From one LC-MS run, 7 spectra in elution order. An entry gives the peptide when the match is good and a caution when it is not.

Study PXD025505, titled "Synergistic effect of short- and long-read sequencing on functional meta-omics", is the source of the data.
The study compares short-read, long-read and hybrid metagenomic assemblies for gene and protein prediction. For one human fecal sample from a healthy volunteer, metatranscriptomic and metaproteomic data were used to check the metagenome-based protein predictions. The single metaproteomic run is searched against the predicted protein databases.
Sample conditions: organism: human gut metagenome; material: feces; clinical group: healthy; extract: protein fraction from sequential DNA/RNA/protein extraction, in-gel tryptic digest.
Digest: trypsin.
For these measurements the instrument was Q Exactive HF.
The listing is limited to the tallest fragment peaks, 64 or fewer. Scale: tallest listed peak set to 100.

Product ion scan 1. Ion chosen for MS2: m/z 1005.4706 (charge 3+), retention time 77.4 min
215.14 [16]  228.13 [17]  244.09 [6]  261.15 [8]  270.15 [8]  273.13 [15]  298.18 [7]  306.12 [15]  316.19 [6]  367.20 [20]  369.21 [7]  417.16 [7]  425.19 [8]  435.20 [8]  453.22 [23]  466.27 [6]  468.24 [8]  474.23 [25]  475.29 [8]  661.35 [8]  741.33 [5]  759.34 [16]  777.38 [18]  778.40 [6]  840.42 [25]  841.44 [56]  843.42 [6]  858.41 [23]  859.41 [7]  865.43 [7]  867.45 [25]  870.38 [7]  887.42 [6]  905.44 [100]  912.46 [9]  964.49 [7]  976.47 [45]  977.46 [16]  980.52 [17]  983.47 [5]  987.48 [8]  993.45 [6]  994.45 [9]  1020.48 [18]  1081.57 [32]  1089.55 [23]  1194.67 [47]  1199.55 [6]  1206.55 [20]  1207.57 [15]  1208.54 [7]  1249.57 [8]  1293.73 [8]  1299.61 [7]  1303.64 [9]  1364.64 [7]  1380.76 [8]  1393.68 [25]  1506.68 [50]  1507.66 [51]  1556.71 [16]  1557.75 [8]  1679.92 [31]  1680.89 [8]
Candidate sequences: {"TLTAEDQVISAASC(+57.02)TTNC(+57.02)LAPM(+15.99)ADTLNK with an M+2 precursor": "fair, 75%", "TLTAEDQVISAASC(+57.02)TTN(+0.98)C(+57.02)LAPM(+15.99)ADTLNK with an M+1 precursor": "speculative, 10%"}
Either deamidation, or the instrument picked a heavier isotope.
Annotation, taking the likeliest candidate:
215.14 [16][b2]  228.13 [17][n/a]  244.09 [6][n/a]  261.15 [8][y2]  270.15 [8][n/a]  273.13 [15][n/a]  298.18 [7][b3-H2O]  306.12 [15][n/a]  316.19 [6][b3]  367.20 [20][n/a]  369.21 [7][b4-H2O]  417.16 [7][int TAED]  425.19 [8][n/a]  435.20 [8][n/a]  453.22 [23][y8^2]  466.27 [6][n/a]  468.24 [8][n/a]  474.23 [25][n/a]  475.29 [8][y4]  661.35 [8][y6]  741.33 [5][b7-H2O]  759.34 [16][b7]  777.38 [18][n/a]  778.40 [6][n/a]  840.42 [25][b8-H2O]  841.44 [56][y8-CH4SO]  843.42 [6][n/a]  858.41 [23][b8]  859.41 [7][n/a]  865.43 [7][n/a]  867.45 [25][n/a]  870.38 [7][n/a]  887.42 [6][y8-H2O]  905.44 [100][y8]  912.46 [9][n/a]  964.49 [7][n/a]  976.47 [45][y9]  977.46 [16][n/a]  980.52 [17][n/a]  983.47 [5][precursor-CH4SO^3]  987.48 [8][n/a]  993.45 [6][n/a]  994.45 [9][n/a]  1020.48 [18][n/a]  1081.57 [32][n/a]  1089.55 [23][y10]  1194.67 [47][n/a]  1199.55 [6][n/a]  1206.55 [20][n/a]  1207.57 [15][n/a]  1208.54 [7][n/a]  1249.57 [8][y11]  1293.73 [8][n/a]  1299.61 [7][n/a]  1303.64 [9][n/a]  1364.64 [7][n/a]  1380.76 [8][n/a]  1393.68 [25][n/a]  1506.68 [50][precursor^2]  1507.66 [51][n/a]  1556.71 [16][n/a]  1557.75 [8][n/a]  1679.92 [31][n/a]  1680.89 [8][n/a]

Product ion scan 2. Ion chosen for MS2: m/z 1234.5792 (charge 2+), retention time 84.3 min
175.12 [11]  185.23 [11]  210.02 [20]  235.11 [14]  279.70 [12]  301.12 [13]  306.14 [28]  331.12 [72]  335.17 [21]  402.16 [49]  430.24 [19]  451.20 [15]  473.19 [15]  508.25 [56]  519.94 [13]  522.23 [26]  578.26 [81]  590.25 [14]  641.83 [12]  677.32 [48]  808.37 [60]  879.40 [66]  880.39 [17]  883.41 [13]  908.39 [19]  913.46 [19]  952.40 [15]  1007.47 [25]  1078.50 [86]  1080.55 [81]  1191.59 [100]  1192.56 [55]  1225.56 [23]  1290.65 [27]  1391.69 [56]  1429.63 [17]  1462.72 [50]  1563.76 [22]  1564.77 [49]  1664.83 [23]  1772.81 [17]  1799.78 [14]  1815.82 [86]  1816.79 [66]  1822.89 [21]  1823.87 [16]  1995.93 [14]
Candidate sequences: {"TNDAAGDGTTTATVLAQAMVNEGMK with an M+1 precursor": "firm, 99%"}
Modified residues: none | Theoretical neutral mass: 2466.1367 Da
Annotation:
175.12 [11][n/a]  185.23 [11][n/a]  210.02 [20][n/a]  235.11 [14][n/a]  279.70 [12][n/a]  301.12 [13][int NDA]  306.14 [28][n/a]  331.12 [72][b3]  335.17 [21][y3]  402.16 [49][b4]  430.24 [19][n/a]  451.20 [15][n/a]  473.19 [15][b5]  508.25 [56][n/a]  519.94 [13][n/a]  522.23 [26][n/a]  578.26 [81][y5]  590.25 [14][n/a]  641.83 [12][n/a]  677.32 [48][y6]  808.37 [60][y7]  879.40 [66][y8]  880.39 [17][n/a]  883.41 [13][n/a]  908.39 [19][n/a]  913.46 [19][n/a]  952.40 [15][n/a]  1007.47 [25][y9]  1078.50 [86][y10]  1080.55 [81][n/a]  1191.59 [100][y11]  1192.56 [55][n/a]  1225.56 [23][precursor-NH3^2]  1290.65 [27][y12]  1391.69 [56][y13]  1429.63 [17][n/a]  1462.72 [50][y14]  1563.76 [22][y15]  1564.77 [49][y15 13C]  1664.83 [23][y16]  1772.81 [17][b19-H2O]  1799.78 [14][n/a]  1815.82 [86][n/a]  1816.79 [66][n/a]  1822.89 [21][y18]  1823.87 [16][n/a]  1995.93 [14][n/a]

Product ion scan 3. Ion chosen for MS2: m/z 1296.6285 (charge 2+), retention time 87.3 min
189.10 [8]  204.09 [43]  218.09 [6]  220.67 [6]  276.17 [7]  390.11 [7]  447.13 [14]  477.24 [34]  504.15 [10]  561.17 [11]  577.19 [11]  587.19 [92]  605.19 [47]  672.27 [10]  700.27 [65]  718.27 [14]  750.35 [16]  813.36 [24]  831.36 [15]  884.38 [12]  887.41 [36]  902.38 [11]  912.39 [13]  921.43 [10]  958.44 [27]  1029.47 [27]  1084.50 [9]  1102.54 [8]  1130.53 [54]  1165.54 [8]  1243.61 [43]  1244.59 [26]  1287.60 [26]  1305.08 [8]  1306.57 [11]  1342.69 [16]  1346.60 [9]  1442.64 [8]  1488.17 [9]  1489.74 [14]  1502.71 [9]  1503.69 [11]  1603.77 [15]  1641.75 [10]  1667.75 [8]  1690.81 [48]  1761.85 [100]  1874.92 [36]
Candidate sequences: {"HTC(+47.98)GGTLIASNFVLTAAHC(+57.02)ISNTR": "good, 85%"}
Modified residues: trioxidation on C3 and carbamidomethylation on C19 | Theoretical neutral mass: 2591.2221 Da
Annotation:
189.10 [8][n/a]  204.09 [43][n/a]  218.09 [6][n/a]  220.67 [6][n/a]  276.17 [7][y2]  390.11 [7][b3]  447.13 [14][b4]  477.24 [34][y4]  504.15 [10][b5]  561.17 [11][n/a]  577.19 [11][n/a]  587.19 [92][b6-H2O]  605.19 [47][b6]  672.27 [10][n/a]  700.27 [65][b7-H2O]  718.27 [14][b7]  750.35 [16][y6]  813.36 [24][b8-H2O]  831.36 [15][b8]  884.38 [12][b9-H2O]  887.41 [36][y7]  902.38 [11][b9]  912.39 [13][n/a]  921.43 [10][n/a]  958.44 [27][y8]  1029.47 [27][y9]  1084.50 [9][n/a]  1102.54 [8][n/a]  1130.53 [54][y10]  1165.54 [8][n/a]  1243.61 [43][y11]  1244.59 [26][n/a]  1287.60 [26][precursor-H2O^2]  1305.08 [8][n/a]  1306.57 [11][n/a]  1342.69 [16][y12]  1346.60 [9][n/a]  1442.64 [8][n/a]  1488.17 [9][n/a]  1489.74 [14][y13]  1502.71 [9][n/a]  1503.69 [11][n/a]  1603.77 [15][y14]  1641.75 [10][n/a]  1667.75 [8][n/a]  1690.81 [48][y15]  1761.85 [100][y16]  1874.92 [36][y17]

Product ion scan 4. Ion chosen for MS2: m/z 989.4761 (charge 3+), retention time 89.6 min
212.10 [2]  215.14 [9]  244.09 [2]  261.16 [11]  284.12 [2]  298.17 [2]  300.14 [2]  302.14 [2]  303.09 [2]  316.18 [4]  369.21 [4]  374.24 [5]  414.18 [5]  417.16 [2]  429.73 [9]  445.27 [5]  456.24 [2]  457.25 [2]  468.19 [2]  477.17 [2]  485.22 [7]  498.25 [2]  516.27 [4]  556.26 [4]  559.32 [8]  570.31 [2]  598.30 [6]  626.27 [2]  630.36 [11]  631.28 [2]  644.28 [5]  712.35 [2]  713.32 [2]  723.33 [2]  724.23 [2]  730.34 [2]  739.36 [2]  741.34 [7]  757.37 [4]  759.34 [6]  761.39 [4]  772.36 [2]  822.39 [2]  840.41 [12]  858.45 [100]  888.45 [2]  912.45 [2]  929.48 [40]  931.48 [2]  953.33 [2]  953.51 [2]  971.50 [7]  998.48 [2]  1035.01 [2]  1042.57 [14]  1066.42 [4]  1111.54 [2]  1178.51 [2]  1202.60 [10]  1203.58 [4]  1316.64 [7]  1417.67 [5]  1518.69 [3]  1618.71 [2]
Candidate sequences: {"TLTAEDQVISAASC(+57.02)TTNC(+57.02)LAPMANALNK with an M+1 precursor": "firm, 99%"}
Modified residues: carbamidomethylation on C14 and carbamidomethylation on C18 | Theoretical neutral mass: 2964.3991 Da
Annotation:
212.10 [2][n/a]  215.14 [9][b2]  244.09 [2][int DQ]  261.16 [11][y2]  284.12 [2][int TAE-H2O]  298.17 [2][b3-H2O]  300.14 [2][int APM]  302.14 [2][int TAE]  303.09 [2][n/a]  316.18 [4][b3]  369.21 [4][b4-H2O]  374.24 [5][y3]  414.18 [5][int PMAN]  417.16 [2][int TAED]  429.73 [9][y8^2]  445.27 [5][y4]  456.24 [2][n/a]  457.25 [2][n/a]  468.19 [2][n/a]  477.17 [2][int C(+57.02)TTN]  485.22 [7][int PMANA]  498.25 [2][b5-H2O]  516.27 [4][b5]  556.26 [4][n/a]  559.32 [8][y5]  570.31 [2][n/a]  598.30 [6][int PMANAL]  626.27 [2][n/a]  630.36 [11][y6]  631.28 [2][b6]  644.28 [5][n/a]  712.35 [2][n/a]  713.32 [2][n/a]  723.33 [2][n/a]  724.23 [2][n/a]  730.34 [2][n/a]  739.36 [2][n/a]  741.34 [7][b7-H2O]  757.37 [4][n/a]  759.34 [6][b7]  761.39 [4][y7]  772.36 [2][n/a]  822.39 [2][n/a]  840.41 [12][b8-H2O]  858.45 [100][y8]  888.45 [2][n/a]  912.45 [2][y9-NH3]  929.48 [40][y9]  931.48 [2][n/a]  953.33 [2][n/a]  953.51 [2][n/a]  971.50 [7][b9]  998.48 [2][n/a]  1035.01 [2][n/a]  1042.57 [14][y10]  1066.42 [4][n/a]  1111.54 [2][n/a]  1178.51 [2][n/a]  1202.60 [10][y11]  1203.58 [4][n/a]  1316.64 [7][y12]  1417.67 [5][y13]  1518.69 [3][n/a]  1618.71 [2][n/a]

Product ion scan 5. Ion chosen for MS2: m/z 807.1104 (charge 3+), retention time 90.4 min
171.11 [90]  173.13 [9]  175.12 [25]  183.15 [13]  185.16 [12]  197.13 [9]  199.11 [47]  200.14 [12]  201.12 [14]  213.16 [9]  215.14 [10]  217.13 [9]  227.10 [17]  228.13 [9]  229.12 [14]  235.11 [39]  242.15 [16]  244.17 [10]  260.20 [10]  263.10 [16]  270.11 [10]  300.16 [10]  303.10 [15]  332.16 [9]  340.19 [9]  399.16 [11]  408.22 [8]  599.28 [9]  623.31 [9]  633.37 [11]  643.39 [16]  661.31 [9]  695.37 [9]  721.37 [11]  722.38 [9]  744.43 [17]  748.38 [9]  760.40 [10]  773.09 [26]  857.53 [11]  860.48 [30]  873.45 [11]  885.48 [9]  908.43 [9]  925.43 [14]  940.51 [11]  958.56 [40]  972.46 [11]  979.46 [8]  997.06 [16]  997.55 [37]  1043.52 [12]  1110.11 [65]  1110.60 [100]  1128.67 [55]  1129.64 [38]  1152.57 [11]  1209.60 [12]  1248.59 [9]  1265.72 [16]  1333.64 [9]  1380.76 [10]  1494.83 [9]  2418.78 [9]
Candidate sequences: {"TPPELSADIIDHGITLTGGGALLR with an M+2 precursor": "good, 90%"}
Modified residues: none | Theoretical neutral mass: 2416.2962 Da
Annotation:
171.11 [90][a2]  173.13 [9][n/a]  175.12 [25][y1]  183.15 [13][n/a]  185.16 [12][n/a]  197.13 [9][n/a]  199.11 [47][b2]  200.14 [12][n/a]  201.12 [14][n/a]  213.16 [9][n/a]  215.14 [10][n/a]  217.13 [9][n/a]  227.10 [17][n/a]  228.13 [9][n/a]  229.12 [14][n/a]  235.11 [39][n/a]  242.15 [16][int GAL]  244.17 [10][n/a]  260.20 [10][n/a]  263.10 [16][n/a]  270.11 [10][n/a]  300.16 [10][int ADI]  303.10 [15][n/a]  332.16 [9][n/a]  340.19 [9][int PEL]  399.16 [11][n/a]  408.22 [8][n/a]  599.28 [9][n/a]  623.31 [9][n/a]  633.37 [11][y13^2]  643.39 [16][y7]  661.31 [9][n/a]  695.37 [9][n/a]  721.37 [11][b14-H2O^2]  722.38 [9][n/a]  744.43 [17][y8]  748.38 [9][n/a]  760.40 [10][n/a]  773.09 [26][n/a]  857.53 [11][y9]  860.48 [30][n/a]  873.45 [11][n/a]  885.48 [9][n/a]  908.43 [9][n/a]  925.43 [14][n/a]  940.51 [11][y19^2]  958.56 [40][y10]  972.46 [11][n/a]  979.46 [8][n/a]  997.06 [16][y20^2]  997.55 [37][n/a]  1043.52 [12][n/a]  1110.11 [65][y22^2]  1110.60 [100][y22^2 13C]  1128.67 [55][y12]  1129.64 [38][n/a]  1152.57 [11][b11]  1209.60 [12][n/a]  1248.59 [9][n/a]  1265.72 [16][y13]  1333.64 [9][n/a]  1380.76 [10][y14]  1494.83 [9][n/a]  2418.78 [9][n/a]

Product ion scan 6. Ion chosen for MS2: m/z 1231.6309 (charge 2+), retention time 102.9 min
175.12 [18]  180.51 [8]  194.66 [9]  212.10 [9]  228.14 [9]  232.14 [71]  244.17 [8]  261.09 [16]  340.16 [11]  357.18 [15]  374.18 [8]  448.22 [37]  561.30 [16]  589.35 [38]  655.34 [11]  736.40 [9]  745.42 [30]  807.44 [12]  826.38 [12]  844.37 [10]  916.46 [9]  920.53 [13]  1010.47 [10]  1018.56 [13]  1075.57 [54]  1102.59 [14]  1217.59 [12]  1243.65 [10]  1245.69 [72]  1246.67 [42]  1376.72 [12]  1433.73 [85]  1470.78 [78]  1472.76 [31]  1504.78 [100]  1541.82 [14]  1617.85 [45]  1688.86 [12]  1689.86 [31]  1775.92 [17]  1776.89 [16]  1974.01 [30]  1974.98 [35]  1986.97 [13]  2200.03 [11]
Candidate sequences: {"EMLNPTSAIAGMGLGSSVALITDGR with an M+1 precursor": "firm, 99%"}
Modified residues: none | Theoretical neutral mass: 2460.2352 Da
Annotation:
175.12 [18][y1]  180.51 [8][n/a]  194.66 [9][n/a]  212.10 [9][int NP]  228.14 [9][int LN]  232.14 [71][y2]  244.17 [8][n/a]  261.09 [16][b2]  340.16 [11][n/a]  357.18 [15][int PTSA]  374.18 [8][b3]  448.22 [37][y4]  561.30 [16][y5]  589.35 [38][n/a]  655.34 [11][n/a]  736.40 [9][n/a]  745.42 [30][y7]  807.44 [12][n/a]  826.38 [12][b8-H2O]  844.37 [10][n/a]  916.46 [9][n/a]  920.53 [13][n/a]  1010.47 [10][n/a]  1018.56 [13][y10]  1075.57 [54][y11]  1102.59 [14][n/a]  1217.59 [12][n/a]  1243.65 [10][n/a]  1245.69 [72][y13]  1246.67 [42][n/a]  1376.72 [12][y14]  1433.73 [85][y15]  1470.78 [78][n/a]  1472.76 [31][n/a]  1504.78 [100][y16]  1541.82 [14][n/a]  1617.85 [45][y17]  1688.86 [12][n/a]  1689.86 [31][n/a]  1775.92 [17][y19]  1776.89 [16][n/a]  1974.01 [30][y21]  1974.98 [35][n/a]  1986.97 [13][n/a]  2200.03 [11][n/a]

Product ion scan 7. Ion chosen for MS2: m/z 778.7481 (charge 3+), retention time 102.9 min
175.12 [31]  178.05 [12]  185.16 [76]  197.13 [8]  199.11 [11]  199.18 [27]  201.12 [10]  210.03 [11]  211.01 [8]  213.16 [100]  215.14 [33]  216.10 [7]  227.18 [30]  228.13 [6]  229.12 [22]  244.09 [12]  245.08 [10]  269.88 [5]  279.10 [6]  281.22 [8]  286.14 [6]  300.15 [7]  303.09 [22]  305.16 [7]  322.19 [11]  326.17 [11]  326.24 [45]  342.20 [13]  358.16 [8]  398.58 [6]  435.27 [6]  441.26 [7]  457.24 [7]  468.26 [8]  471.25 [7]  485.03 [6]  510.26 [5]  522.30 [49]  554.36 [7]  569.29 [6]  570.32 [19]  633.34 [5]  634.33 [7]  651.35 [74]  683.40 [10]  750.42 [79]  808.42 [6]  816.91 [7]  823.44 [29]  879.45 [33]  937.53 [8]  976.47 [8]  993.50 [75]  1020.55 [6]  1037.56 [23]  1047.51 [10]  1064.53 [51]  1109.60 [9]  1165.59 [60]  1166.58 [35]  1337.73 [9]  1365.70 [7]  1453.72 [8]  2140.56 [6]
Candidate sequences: {"VLILDEPTSSLTANEVESLFR with an M+1 precursor": "firm, 99%"}
Modified residues: none | Theoretical neutral mass: 2332.2162 Da
Annotation:
175.12 [31][y1]  178.05 [12][n/a]  185.16 [76][a2]  197.13 [8][int LT-H2O]  199.11 [11][int PT]  199.18 [27][int LI-CO]  201.12 [10][int SL]  210.03 [11][n/a]  211.01 [8][n/a]  213.16 [100][b2]  215.14 [33][int LT]  216.10 [7][int NE-CO]  227.18 [30][int LI]  228.13 [6][n/a]  229.12 [22][int LD]  244.09 [12][int NE]  245.08 [10][int DE]  269.88 [5][n/a]  279.10 [6][n/a]  281.22 [8][n/a]  286.14 [6][int PTS]  300.15 [7][n/a]  303.09 [22][n/a]  305.16 [7][y2-NH3]  322.19 [11][y2]  326.17 [11][y5^2]  326.24 [45][b3]  342.20 [13][int ILD]  358.16 [8][n/a]  398.58 [6][n/a]  435.27 [6][y3]  441.26 [7][n/a]  457.24 [7][n/a]  468.26 [8][n/a]  471.25 [7][int ILDE]  485.03 [6][n/a]  510.26 [5][n/a]  522.30 [49][y4]  554.36 [7][b5]  569.29 [6][n/a]  570.32 [19][n/a]  633.34 [5][y5-H2O]  634.33 [7][y5-NH3]  651.35 [74][y5]  683.40 [10][b6]  750.42 [79][y6]  808.42 [6][n/a]  816.91 [7][y15-H2O^2]  823.44 [29][n/a]  879.45 [33][y7]  937.53 [8][n/a]  976.47 [8][y8-NH3]  993.50 [75][y8]  1020.55 [6][n/a]  1037.56 [23][b10-H2O]  1047.51 [10][y9-NH3]  1064.53 [51][y9]  1109.60 [9][n/a]  1165.59 [60][y10]  1166.58 [35][n/a]  1337.73 [9][n/a]  1365.70 [7][y12]  1453.72 [8][n/a]  2140.56 [6][n/a]